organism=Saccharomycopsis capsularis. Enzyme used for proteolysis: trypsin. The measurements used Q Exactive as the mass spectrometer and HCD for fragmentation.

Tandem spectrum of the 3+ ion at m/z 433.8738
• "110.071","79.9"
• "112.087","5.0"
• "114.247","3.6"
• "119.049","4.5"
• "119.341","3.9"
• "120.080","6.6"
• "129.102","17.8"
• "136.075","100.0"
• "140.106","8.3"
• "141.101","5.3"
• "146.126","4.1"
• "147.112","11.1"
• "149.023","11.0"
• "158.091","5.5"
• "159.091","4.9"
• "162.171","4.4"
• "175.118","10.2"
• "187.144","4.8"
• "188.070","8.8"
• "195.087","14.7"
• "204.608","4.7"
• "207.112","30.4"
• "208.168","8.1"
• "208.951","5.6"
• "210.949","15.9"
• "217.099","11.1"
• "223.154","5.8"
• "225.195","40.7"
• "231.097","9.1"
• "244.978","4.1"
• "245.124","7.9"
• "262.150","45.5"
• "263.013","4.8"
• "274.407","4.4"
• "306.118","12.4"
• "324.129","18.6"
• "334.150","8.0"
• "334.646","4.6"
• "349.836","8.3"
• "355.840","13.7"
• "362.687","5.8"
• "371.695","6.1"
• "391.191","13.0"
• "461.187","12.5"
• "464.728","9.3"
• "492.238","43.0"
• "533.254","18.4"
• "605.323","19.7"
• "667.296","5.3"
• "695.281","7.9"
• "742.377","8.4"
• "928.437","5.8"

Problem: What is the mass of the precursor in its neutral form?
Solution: 1298.600 Da [(m/z − 1.00728) × 3].

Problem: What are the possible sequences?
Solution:
  AYHGEHLTESR (99%)

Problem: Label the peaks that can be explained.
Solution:
110.07: imm. H
112.09: imm. R-NH3
136.08: imm. Y
158.09: y_1-NH3
175.12: y_1
195.09: HG internal
207.11: a_2
217.10: b_2-H2O
231.10: TE internal
245.12: y_2-NH3
262.15: y_2
306.12: HGE-H2O internal
324.13: HGE internal
355.84: y_9 3+
362.69: y_6-H2O 2+
371.70: y_6 2+
391.19: y_3
461.19: HGEH internal
464.73: y_8 2+
492.24: y_4
533.25: y_9 2+
605.32: y_5
695.28: b_6
742.38: y_6
928.44: y_8